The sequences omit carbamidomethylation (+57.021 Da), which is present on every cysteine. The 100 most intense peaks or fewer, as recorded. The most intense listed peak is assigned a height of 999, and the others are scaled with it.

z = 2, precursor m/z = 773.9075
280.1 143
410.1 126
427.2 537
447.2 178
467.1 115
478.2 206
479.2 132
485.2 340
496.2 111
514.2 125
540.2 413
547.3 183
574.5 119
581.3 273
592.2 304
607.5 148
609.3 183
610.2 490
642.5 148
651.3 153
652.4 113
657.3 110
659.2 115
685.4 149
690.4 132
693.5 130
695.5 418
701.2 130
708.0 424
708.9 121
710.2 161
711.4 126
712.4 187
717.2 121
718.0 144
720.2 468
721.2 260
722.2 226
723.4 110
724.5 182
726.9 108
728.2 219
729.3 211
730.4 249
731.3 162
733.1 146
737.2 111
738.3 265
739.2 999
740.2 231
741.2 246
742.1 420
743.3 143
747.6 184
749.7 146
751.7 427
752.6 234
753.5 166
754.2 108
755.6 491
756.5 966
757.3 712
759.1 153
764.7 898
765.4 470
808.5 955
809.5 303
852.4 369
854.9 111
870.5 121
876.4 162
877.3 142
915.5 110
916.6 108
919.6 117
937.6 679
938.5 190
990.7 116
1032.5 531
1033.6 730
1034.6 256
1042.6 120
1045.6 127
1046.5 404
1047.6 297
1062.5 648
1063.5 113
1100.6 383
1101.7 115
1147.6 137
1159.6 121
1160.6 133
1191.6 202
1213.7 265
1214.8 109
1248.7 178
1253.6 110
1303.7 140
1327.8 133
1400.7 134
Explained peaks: 447.2 y4, 610.2 y5, 739.2 y6, 852.4 y7, 1062.5 y9, 1191.6 y10, 485.2 b4, 695.5 b6, 808.5 b7, 937.6 b8, 1100.6 b9, 1213.7 b10, 1327.8 b11, 708.0 b12++, 919.6 b8-H2O, 764.7 prec-H2O++, 740.2 y6 isotope, 809.5 b7 isotope, 938.5 b8 isotope, 1063.5 y9 isotope, 1101.7 b9 isotope, 1214.8 b10 isotope
Likeliest peptide: LNKEPIIEYLNSN (prob. 0.99)
Explained intensity: 33%; Bond coverage: 9 of 12; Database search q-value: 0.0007; Protein: Aconitate hydratase B (acnB, P36683); Protein positions: 611-623; Organism: Escherichia coli; Neutral mass: 1545.800 Da; Order taken from the database: L1-K3, P5-I6

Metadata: In terms of species, the sample is from Escherichia coli. Sample details: method: C18 nanoLC, Orbitrap Fusion Lumos, positive mode, DDA CID. Proteins were cut into peptides with trypsin. Fragment ions were generated by CID. Expect fragment mass errors of up to 0.5 m/z.